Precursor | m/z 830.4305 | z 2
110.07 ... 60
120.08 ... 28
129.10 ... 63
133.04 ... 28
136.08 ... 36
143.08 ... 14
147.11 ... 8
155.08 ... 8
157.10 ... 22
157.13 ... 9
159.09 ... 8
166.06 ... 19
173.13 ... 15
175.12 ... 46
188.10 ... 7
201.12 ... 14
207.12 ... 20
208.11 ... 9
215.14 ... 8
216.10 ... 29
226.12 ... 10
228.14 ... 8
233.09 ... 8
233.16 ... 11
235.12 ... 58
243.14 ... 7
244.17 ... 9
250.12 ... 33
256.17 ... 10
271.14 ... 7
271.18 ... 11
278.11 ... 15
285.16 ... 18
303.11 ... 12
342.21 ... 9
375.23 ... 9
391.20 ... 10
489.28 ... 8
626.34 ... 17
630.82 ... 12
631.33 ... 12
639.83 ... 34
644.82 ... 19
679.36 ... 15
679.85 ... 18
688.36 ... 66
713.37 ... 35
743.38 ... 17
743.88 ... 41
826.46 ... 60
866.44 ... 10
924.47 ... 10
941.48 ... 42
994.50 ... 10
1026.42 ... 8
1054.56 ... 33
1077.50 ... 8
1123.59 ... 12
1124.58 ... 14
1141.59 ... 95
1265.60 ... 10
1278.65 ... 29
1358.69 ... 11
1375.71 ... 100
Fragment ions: 175.12 = y1; 375.23 = y3; 489.28 = y4; 626.34 = y5; 713.37 = y6; 826.46 = y7; 941.48 = y8; 1054.56 = y9; 1141.59 = y10; 1278.65 = y11; 639.83 = y11^2+; 1375.71 = y12; 688.36 = y12^2+; 157.10 = b2; 285.16 = b3; 743.38 = b14^2+; 271.18 = y2-NH3; 924.47 = y8-NH3; 1123.59 = y10-H2O; 1124.58 = y10-NH3; 630.82 = y11-H2O^2+; 1358.69 = y12-NH3; 679.36 = y12-H2O^2+; 679.85 = y12-NH3^2+; 743.88 = y13-NH3^2+; 129.10 = a2; 173.13 = SL-CO internal; 201.12 = SL internal; 207.12 = PH-CO internal; 226.12 = QP internal; 228.14 = VQ internal; 235.12 = PH internal; 110.07 = Imm-H
Peptide: GVQPHSLDLSHNSLR
Chance of being right: 0.99
Modifications: none; Formula: C70H114N24O23; Calculated mass: 1658.8489 Da; Error: -1.5 ppm; Cleavages seen: 12 of 14; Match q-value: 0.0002; Protein match: Monocyte differentiation antigen CD14 (CD14, P08571); Location: 248-262; Protein's organism: Homo sapiens; Measured neutral mass: 1658.846 Da; Cleavage: one end was not made by the enzyme; Residues whose order the peaks leave open: G1-V2, S13-L14

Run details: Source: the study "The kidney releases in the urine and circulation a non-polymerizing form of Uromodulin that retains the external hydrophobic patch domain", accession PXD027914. Organism(s): Homo sapiens. Proteolysis: trypsin. Fragmentation used: HCD.